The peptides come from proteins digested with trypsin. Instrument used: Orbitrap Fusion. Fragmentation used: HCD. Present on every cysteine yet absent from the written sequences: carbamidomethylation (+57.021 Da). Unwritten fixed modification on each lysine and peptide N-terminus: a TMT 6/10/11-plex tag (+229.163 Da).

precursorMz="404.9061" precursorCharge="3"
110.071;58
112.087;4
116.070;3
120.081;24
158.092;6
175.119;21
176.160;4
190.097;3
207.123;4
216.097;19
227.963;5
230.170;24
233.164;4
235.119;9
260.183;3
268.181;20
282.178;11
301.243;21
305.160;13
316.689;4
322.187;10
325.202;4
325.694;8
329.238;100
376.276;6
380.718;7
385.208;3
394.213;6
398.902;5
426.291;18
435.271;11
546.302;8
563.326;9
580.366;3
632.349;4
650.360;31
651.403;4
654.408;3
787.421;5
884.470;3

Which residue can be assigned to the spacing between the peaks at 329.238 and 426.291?
A gap of 97.053 fits proline (P), residue mass 97.053.

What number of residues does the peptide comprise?
The peptide has 8 residues.

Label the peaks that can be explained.
110.071	immonium H
112.087	immonium R-NH3
120.081	immonium F
158.092	y1-NH3
175.119	y1
207.123	int. PH-CO
216.097	int. SQ
230.170	intact tag
235.119	int. PH
282.178	b3^2
301.243	a1
305.160	y2-NH3
316.689	b4-H2O^2
322.187	y2
325.694	b4^2
329.238	b1
380.718	b5-H2O^2
385.208	y6-H2O^2
394.213	y6^2
398.902	prec-H2O^3
426.291	b2
435.271	y3
546.302	y4-NH3
563.326	y4
632.349	y5-H2O
650.360	y5
787.421	y6
884.470	y7

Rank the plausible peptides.
VPHSQIFR [0.99]

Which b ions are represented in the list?
b1, b2, b3 and b4.

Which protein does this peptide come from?
Vitellogenin receptor Yl (yl, P98163), residues 903 to 910; it is shared, with other genes numbering 1.

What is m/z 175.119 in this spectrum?
Peak m/z 175.119 -> y1: the last residue (R), charge 1+.